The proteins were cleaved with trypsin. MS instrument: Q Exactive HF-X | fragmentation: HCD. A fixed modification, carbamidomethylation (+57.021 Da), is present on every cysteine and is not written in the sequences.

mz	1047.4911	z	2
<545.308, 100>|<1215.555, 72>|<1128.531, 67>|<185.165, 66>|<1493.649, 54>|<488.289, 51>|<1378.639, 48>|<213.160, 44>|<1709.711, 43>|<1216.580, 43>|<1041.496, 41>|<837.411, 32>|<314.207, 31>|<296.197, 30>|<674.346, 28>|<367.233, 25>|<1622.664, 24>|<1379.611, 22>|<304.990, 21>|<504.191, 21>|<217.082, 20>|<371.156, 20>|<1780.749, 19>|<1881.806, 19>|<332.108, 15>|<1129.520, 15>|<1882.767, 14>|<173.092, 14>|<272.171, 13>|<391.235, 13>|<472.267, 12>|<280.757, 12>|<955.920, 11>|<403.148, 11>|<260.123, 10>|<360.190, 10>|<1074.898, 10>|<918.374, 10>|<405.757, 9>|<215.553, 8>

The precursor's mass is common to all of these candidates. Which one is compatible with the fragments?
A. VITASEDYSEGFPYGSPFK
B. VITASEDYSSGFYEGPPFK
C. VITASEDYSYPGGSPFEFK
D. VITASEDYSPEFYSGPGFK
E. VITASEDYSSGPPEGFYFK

Choose B, VITASEDYSSGFYEGPPFK.

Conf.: secure
Peaks accounted for: y3 391.235, y4 488.289, y5 545.308, y6 674.346, y7 837.411, y9 1041.496, y10 1128.531, y11 1215.555, y12 1378.639, y13 1493.649, y15 1709.711, y16 1780.749, y17 1881.806, b2 213.160, b3 314.207, b3-H2O 296.197, b4-H2O 367.233, a2 185.165, int. TA 173.092, int. SE 217.082, int. TAS 260.123, int. SED 332.108